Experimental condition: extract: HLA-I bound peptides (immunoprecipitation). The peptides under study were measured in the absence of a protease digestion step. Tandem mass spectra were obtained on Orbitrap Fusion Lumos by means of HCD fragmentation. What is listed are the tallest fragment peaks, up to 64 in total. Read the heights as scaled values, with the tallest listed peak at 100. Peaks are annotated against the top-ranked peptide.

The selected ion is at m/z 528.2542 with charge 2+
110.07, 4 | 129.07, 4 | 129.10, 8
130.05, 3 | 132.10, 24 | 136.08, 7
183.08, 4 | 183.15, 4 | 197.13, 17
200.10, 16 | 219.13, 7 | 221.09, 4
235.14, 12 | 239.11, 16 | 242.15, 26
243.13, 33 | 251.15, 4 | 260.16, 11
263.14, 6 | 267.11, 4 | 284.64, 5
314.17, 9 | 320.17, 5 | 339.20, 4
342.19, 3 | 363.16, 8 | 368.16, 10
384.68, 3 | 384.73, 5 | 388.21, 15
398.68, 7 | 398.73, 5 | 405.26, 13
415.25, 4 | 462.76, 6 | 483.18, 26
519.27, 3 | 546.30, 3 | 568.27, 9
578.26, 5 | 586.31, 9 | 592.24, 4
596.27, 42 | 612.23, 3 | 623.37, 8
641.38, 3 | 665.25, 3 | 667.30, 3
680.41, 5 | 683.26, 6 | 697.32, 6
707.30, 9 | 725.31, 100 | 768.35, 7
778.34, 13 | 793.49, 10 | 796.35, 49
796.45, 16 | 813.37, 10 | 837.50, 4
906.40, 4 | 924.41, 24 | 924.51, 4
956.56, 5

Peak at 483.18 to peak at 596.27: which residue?
The observed gap, 113.09, agrees with the residue mass of leucine or isoleucine (L/I), 113.08.

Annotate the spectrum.
132.10 -> y1, 260.16 -> y2, 239.11 -> b2, 368.16 -> b3, 483.18 -> b4, 596.27 -> b5, 725.31 -> b6, 363.16 -> b6²⁺, 796.35 -> b7, 398.68 -> b7²⁺, 924.41 -> b8, 242.15 -> y2-H2O, 243.13 -> y2-NH3, 314.17 -> y3-NH3, 578.26 -> b5-H2O, 707.30 -> b6-H2O, 778.34 -> b7-H2O, 906.40 -> b8-H2O, 697.32 -> a6, 768.35 -> a7, 200.10 -> internal-AQ, 267.11 -> internal-HE, 110.07 -> imm. H

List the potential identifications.
- THEDIEAQI	85%
- anything else	15%
Probable second peptide in the scan: VYIKHPVSL (2+), giving 219.13 -> y2, 263.14 -> b2, 415.25 -> y4, 641.38 -> b5, 680.41 -> y6, 793.49 -> y7, 837.50 -> b7, 956.56 -> y8